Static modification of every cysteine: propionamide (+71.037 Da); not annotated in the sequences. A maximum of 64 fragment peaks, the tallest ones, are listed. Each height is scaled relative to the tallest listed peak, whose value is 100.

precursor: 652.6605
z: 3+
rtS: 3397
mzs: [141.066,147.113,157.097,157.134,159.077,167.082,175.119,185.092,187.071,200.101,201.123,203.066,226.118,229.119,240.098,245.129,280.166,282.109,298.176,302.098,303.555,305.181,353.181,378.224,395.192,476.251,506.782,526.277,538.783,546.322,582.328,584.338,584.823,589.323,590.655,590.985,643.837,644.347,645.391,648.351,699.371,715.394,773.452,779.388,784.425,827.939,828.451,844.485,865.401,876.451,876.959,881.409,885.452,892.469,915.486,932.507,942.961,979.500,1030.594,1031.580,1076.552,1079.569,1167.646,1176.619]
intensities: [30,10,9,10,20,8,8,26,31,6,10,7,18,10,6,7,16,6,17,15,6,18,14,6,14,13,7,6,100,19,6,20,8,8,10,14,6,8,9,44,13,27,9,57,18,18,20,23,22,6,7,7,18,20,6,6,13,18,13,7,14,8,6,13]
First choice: ADDSGLTEHSVAQVLQSAK [0.99]
Calculated monoisotopic mass: 1954.9596 Da; Precursor mass error: +0.0 ppm; Protein match: Coatomer subunit zeta (COPZ2, A0A3Q1LYE2); Position in protein: 181-199; Order not fixed by the main ion series: G5-L6, T7-E8, S10-V11, L15-Q16, S17-A18
Ions assigned: 147.113 [y_1 +K], 305.181 [y_3 +SA], 546.322 [y_5 +LQ], 645.391 [y_6 +V], 773.452 [y_7 +Q], 844.485 [y_8 +A], 1030.594 [y_10 +SV], 1167.646 [y_11 +H], 699.371 [y_13²⁺ +TE], 784.425 [y_15²⁺ +GL], 827.939 [y_16²⁺ +S], 885.452 [y_17²⁺ +D], 942.961 [y_18²⁺ +D], 187.071 [b_2 +AD], 302.098 [b_3 +D], 201.123 [y_2-NH3], 378.224 [y_7-H2O²⁺], 876.451 [y_17-H2O²⁺], 159.077 [a_2], 876.959 [y_17-H2O²⁺ iso1]
Looks chimeric with: IDPSIMGGM(ox)IVR/2 at m/z 652.84, with 175.119 [y_1], 229.119 [b_2], 648.351 [y_6], 779.388 [y_7], 892.469 [y_8], 979.500 [y_9], 1076.552 [y_10]

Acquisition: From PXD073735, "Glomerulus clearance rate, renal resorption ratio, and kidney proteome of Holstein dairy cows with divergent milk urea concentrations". Material from Bos taurus was analysed. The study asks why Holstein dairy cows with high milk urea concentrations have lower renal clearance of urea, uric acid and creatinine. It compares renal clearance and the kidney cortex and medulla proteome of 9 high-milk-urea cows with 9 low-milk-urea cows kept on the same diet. Sample conditions: strain: German Holstein; material: kidney cortex and medulla; medium: total mixed ration, 15% crude protein. The digest was prepared with trypsin. Acquired on Q Exactive HF.